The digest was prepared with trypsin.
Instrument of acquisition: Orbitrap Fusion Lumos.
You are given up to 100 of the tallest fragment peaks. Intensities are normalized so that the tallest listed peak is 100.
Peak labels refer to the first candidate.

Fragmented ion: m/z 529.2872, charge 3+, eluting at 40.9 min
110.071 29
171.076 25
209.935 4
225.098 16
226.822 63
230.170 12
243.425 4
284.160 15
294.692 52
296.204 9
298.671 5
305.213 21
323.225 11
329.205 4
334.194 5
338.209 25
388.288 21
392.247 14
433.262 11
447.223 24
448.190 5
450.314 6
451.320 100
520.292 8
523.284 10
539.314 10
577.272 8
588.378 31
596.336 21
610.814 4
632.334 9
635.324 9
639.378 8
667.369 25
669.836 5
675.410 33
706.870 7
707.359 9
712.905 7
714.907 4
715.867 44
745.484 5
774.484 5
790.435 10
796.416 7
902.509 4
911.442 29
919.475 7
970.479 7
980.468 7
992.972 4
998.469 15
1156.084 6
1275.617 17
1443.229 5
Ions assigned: 451.320 is y1 | 588.378 is y2 | 294.692 is y2^2+ | 675.410 is y3 | 338.209 is y3^2+ | 790.435 is y4 | 919.475 is y5 | 392.247 is b1 | 539.314 is b2 | 596.336 is b3 | 667.369 is b4 | 796.416 is b5 | 911.442 is b6 | 998.469 is b7 | 329.205 is y3-H2O^2+ | 980.468 is b7-H2O | 639.378 is a4 | 970.479 is a7 | 523.284 is precursor-H2O^3+ | 225.098 is internal SH | 110.071 is immonium H | 305.213 is whole tag
Possible sequences:
* (+304.21)-SFGAEDSHK(+304.21) (0.99)
Mods: a TMTpro tag on the N-terminus and a TMTpro tag on K9
Calculated mass: 1584.8393 Da
Intensity explained: 56%
Cleavages seen: 8 of 8
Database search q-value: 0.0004
Neutral mass: 1584.840 Da
Order not shown by the fragments: none